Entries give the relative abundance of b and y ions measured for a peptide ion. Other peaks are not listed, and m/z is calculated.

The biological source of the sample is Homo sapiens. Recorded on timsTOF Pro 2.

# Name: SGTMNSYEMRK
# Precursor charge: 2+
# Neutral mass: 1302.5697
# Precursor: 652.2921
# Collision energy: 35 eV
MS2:
927.435 [100] y7
246.108 [80] b3
813.392 [74] y6
726.360 [70] y5
303.214 [61] y2
377.149 [41] b4
434.254 [36] y3
578.224 [35] b6
1159.523 [35] y9
1058.476 [34] y8
563.297 [26] y4
741.287 [20] b7
1157.471 [6] b10

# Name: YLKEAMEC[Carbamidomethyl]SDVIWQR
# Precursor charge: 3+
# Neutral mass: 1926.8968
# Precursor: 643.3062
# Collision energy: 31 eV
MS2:
826.382 [100] y13(2+)
602.341 [85] y4
614.255 [73] b10(2+)
903.468 [72] y7
701.409 [60] y5
816.436 [53] y6
865.412 [47] b7
1063.499 [46] y8
489.257 [38] y3
1326.570 [28] b11

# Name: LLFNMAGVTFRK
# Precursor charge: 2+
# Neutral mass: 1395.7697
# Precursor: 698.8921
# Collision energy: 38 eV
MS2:
909.497 [100] y8
778.457 [85] y7
707.420 [65] y6
488.287 [57] b4
1023.540 [55] y9
947.502 [51] b9
619.327 [46] b5
374.244 [43] b3
1170.609 [39] y10
1283.693 [38] y11
551.330 [32] y4
650.398 [31] y5
690.364 [16] b6
450.282 [6] y3
227.175 [6] b2

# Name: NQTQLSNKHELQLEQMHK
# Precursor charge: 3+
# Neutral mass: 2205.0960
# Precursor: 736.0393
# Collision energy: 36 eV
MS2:
785.397 [100] y6
982.505 [95] y16(2+)
646.824 [85] y10(2+)
931.981 [82] y15(2+)
590.789 [81] b10(2+)
1051.528 [80] b9
710.872 [66] y11(2+)
543.271 [61] y4
1026.540 [60] y8
811.409 [58] y13(2+)
647.331 [57] b11(2+)
914.469 [55] b8
513.774 [49] y8(2+)
961.973 [49] b16(2+)
1293.655 [47] b11
1155.583 [46] y9
913.456 [43] y7

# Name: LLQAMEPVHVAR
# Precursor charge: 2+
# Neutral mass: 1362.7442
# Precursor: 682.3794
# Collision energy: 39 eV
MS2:
1009.525 [100] y9
678.405 [69] y6
807.447 [41] y7
355.234 [33] b3
938.488 [27] y8
482.283 [26] y4
1250.667 [24] y11
1137.583 [21] y10
1019.534 [19] b9
783.407 [16] b7
426.271 [15] b4
345.224 [14] y3
557.312 [13] b5
581.352 [12] y5

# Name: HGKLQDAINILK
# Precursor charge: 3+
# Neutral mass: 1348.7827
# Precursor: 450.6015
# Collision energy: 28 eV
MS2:
489.262 [100] b9(2+)
340.180 [68] b6(2+)
600.408 [58] y5
863.473 [55] b8
545.804 [50] b10(2+)
432.240 [49] b8(2+)
977.516 [46] b9
375.698 [36] b7(2+)
323.183 [35] b3
750.389 [34] b7
1027.615 [32] y9
679.352 [31] b6
487.324 [28] y4
786.472 [26] y7
671.445 [23] y6
914.531 [20] y8
602.346 [18] b11(2+)
564.325 [17] b5
1090.600 [11] b10

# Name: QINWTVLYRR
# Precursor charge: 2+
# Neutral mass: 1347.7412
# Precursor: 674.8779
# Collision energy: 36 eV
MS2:
356.193 [100] b3
643.320 [74] b5
242.150 [60] b2
607.367 [58] y4
993.563 [54] y7
542.272 [53] b4
706.436 [48] y5
807.484 [43] y6
1174.637 [42] b9
1107.606 [25] y8
494.283 [15] y3

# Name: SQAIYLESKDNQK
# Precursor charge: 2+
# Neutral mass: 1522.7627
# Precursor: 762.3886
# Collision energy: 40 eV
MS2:
719.368 [100] y6
287.135 [92] b3
805.409 [60] b7
1020.536 [51] b9
504.241 [45] y4
848.411 [44] y7
1308.679 [44] y11
563.282 [43] b5
275.171 [42] y2
961.495 [38] y8
632.336 [36] y5
1237.642 [35] y10
676.366 [33] b6
1124.558 [31] y9
400.219 [30] b4
389.214 [25] y3
216.098 [5] b2